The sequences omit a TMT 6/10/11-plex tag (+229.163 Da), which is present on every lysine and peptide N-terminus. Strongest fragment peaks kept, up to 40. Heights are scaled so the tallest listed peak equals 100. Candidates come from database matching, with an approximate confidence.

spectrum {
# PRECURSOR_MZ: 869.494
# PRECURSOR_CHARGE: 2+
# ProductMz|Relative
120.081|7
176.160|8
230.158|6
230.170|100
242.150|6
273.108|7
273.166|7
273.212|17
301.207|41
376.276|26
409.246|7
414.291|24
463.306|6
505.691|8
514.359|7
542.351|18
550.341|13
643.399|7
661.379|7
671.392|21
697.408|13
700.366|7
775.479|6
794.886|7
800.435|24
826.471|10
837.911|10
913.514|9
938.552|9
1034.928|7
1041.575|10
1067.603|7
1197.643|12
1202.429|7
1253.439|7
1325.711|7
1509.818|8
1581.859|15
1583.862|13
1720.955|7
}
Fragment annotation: imm F (120.081), whole tag (230.170), internal LQ (242.150), a1 (273.212), b1 (301.207), y1 (376.276), b2 (414.291), y2 (463.306), a3 (514.359), b3 (542.351), y3 (550.341), a4 (643.399), b4 (671.392), y4 (697.408), b5 (800.435), b6 (913.514), y6 (938.552), b7 (1041.575), y7 (1067.603)
Ranking:
* ALQEELQFSSK: 99%
PTMs: only the fixed ones
Elemental formula: C72[13C]8H130N16[15N]2O24
Monoisotopic mass: 1736.9714 Da
Intensity explained: 68%
Measured neutral mass: 1736.973 Da
Order not fixed by the main ion series: none

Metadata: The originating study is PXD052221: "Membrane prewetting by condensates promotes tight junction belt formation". Sample: Canis lupus familiaris. The sample: strain: MDCK-II. The protease used was trypsin. Which instrument? Orbitrap Fusion Lumos.